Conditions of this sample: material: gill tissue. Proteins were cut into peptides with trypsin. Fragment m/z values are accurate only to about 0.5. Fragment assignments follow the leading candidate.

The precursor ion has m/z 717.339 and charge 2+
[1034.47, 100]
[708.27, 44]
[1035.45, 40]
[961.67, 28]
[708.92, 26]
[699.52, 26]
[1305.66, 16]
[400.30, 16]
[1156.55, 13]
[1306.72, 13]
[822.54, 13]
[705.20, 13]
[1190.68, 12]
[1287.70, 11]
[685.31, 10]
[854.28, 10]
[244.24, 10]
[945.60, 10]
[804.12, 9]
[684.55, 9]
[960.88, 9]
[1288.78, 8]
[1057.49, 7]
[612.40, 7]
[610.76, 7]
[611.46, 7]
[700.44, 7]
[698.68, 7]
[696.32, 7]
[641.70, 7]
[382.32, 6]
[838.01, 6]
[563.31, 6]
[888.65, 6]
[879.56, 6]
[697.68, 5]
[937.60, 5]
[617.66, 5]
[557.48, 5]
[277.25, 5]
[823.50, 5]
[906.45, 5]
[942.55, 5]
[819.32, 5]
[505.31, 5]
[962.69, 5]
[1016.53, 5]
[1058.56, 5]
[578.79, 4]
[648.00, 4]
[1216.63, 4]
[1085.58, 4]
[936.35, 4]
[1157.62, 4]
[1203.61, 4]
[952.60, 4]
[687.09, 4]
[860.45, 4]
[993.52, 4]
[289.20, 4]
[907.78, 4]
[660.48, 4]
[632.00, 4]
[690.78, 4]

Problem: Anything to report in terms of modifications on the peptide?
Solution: No modifications to list.

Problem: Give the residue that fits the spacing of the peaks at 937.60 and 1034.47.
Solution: The observed gap, 96.87, agrees with the residue mass of proline (P), 97.05.

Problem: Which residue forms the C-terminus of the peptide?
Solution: It is lysine (K).

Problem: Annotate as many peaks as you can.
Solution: 289.20 -> y3; 822.54 -> y7; 937.60 -> y8; 1034.47 -> y9; 1190.68 -> y11; 1305.66 -> y12; 244.24 -> b2; 400.30 -> b4; 612.40 -> b6; 699.52 -> b7; 1216.63 -> b11; 1287.70 -> b12; 382.32 -> b4-18; 708.27 -> precursor-18^2; 700.44 -> b7 13C; 823.50 -> y7 13C; 1035.45 -> y9 13C; 1288.78 -> b12 13C; 1306.72 -> y12 13C

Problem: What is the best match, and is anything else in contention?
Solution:
* KDGVPDSWMEAAK (almost certain)

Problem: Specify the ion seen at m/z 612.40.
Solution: You are looking at b6 at m/z 612.40, which corresponds to the first 6 residues (KDGVPD), charge 1+.

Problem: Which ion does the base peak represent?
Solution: The ion y9 gives the peak at m/z 1034.47; it corresponds to the last 9 residues (PDSWMEAAK), charge 1+.